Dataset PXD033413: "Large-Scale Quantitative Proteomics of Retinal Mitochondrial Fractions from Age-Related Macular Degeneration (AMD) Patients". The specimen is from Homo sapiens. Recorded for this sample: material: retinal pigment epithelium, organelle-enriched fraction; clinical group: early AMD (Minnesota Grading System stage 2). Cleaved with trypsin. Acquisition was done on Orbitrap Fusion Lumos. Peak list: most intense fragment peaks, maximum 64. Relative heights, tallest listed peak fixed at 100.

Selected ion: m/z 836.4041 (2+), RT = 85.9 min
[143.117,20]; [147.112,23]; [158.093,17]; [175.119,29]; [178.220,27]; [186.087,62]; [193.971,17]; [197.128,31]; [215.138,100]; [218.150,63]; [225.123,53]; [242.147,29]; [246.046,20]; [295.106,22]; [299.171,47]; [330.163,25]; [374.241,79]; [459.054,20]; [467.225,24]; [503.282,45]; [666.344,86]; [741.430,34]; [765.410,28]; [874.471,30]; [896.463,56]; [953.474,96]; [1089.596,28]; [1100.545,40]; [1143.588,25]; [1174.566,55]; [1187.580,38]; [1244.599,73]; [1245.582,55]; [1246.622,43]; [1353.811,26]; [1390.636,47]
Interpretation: ELGQGSFGMVYEGVAK
Posterior probability: 99%
Molecular formula: C74H114N18O24S
Calculated mass: 1670.7974 Da
Precursor mass error: -2.2 ppm
Matched intensity: 61%
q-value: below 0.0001
Measured neutral mass: 1670.794 Da
Residues the ladder does not order: E1-Q4, G13-V14
Labelled peaks: 147.112 [y1], 158.093 [GQ-CO internal], 186.087 [GQ internal], 215.138 [a2], 218.150 [y2], 225.123 [b2-H2O], 299.171 [LGQ internal], 374.241 [y4], 467.225 [b5-H2O], 503.282 [y5], 666.344 [y6], 765.410 [y7], 896.463 [y8], 953.474 [y9], 1100.545 [y10], 1187.580 [y11], 1244.599 [y12]